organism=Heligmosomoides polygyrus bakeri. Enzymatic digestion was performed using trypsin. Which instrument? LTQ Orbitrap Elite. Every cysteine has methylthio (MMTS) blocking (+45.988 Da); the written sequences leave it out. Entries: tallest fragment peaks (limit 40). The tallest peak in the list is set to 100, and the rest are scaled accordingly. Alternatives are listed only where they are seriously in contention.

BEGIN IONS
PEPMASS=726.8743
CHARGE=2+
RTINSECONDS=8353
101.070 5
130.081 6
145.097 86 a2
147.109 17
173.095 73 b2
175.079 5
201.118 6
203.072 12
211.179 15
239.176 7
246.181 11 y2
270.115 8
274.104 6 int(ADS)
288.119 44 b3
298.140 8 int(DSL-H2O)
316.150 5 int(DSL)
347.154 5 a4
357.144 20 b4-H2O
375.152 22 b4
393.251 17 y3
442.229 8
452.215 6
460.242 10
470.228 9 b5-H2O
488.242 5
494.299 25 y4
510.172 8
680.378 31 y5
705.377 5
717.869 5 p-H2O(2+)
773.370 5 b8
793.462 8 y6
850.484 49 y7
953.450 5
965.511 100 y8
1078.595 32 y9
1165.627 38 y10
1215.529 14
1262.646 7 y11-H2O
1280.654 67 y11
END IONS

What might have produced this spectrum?
1. TADSLDGLWTFVK [very strong, 99%]